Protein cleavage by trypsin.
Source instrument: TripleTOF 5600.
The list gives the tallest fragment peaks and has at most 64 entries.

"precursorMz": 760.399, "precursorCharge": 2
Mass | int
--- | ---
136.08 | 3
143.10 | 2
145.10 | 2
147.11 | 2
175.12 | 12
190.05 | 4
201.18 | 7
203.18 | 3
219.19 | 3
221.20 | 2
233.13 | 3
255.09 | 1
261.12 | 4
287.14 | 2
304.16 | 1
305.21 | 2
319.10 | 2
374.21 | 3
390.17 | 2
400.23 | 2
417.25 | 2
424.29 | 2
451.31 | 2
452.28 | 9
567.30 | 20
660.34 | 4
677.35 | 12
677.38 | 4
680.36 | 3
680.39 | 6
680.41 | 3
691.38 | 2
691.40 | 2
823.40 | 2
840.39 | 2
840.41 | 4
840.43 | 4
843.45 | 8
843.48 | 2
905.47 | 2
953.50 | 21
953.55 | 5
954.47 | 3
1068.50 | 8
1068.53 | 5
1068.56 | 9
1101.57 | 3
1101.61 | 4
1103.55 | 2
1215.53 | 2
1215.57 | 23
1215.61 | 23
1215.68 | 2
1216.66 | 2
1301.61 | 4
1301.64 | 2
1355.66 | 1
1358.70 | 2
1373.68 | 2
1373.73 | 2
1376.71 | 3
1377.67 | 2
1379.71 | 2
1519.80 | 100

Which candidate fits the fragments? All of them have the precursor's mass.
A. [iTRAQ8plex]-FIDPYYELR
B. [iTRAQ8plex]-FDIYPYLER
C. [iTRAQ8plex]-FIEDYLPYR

(B)
Matched fragment ions of the b and y series: 7 for A, 13 for B and 3 for C.

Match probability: 99%
Fragment matches:
| m/z | ion |
|---|---|
| 175.12 | y1 |
| 304.16 | y2 |
| 417.25 | y3 |
| 677.35 | y5 |
| 840.43 | y6 |
| 953.50 | y7 |
| 1068.53 | y8 |
| 452.28 | b1 |
| 567.30 | b2 |
| 680.39 | b3 |
| 843.45 | b4 |
| 1103.55 | b6 |
| 1216.66 | b7 |
| 660.34 | y5-NH3 |
| 823.40 | y6-NH3 |
| 424.29 | a1 |
| 1519.80 | precursor |